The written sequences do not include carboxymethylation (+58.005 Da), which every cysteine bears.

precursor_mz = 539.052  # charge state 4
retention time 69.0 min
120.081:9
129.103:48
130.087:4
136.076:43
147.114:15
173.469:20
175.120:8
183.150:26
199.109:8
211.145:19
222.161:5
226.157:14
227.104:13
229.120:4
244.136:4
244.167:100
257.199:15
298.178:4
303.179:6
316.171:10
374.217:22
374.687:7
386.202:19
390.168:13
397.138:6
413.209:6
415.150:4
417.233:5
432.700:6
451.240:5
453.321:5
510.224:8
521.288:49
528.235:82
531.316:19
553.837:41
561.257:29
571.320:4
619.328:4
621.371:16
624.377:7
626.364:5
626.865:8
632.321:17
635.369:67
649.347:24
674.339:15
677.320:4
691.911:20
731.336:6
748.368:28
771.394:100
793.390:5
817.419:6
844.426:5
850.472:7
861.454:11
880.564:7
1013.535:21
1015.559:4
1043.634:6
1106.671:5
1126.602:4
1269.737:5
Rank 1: KKPVKVEAPEYIPISDDPK
Confidence: confident
Mods: none
Chemical formula: C99H161N23O30
Calculated monoisotopic mass: 2152.1780 Da
Share of listed intensity explained: 68%
Backbone bonds with an ion: 10 of 18
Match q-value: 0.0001
From protein: Lysine-rich nucleolar protein 1 (KNOP1, Q1ED39)
Organism: Homo sapiens
Assignments:
147.114: y1 +K
244.167: y2 +P
561.257: y5 +SDD
674.339: y6 +I
771.394: y7 +P
386.202: y7 2+
257.199: b2 +KK
129.103: b2 2+
453.321: b4 +PV
880.564: b8
1106.671: b10 +PE
553.837: b10 2+
1269.737: b11 +Y
635.369: b11 2+
691.911: b12 2+ +I
130.087: y1-NH3
226.157: y2-H2O
626.364: b11-H2O 2+
183.150: internal-IP-CO
199.109: internal-PE-CO
211.145: internal-IP
227.104: internal-PE
229.120: internal-VE
298.178: internal-PIS
390.168: internal-PEY
413.209: internal-PISD
415.150: internal-SDDP
528.235: internal-PISDD
624.377: internal-PVKVEA
136.076: Y immonium
626.865: b11-H2O 2+ M+1

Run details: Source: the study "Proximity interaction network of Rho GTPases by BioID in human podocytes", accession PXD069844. The sample analysed here came from Homo sapiens. Conditions of this sample: material: immortalized podocytes, streptavidin pulldown; treatment: BioID bait Cdc42; genotype: wild type. The proteins were cleaved with trypsin. The instrument in this experiment was Orbitrap Fusion.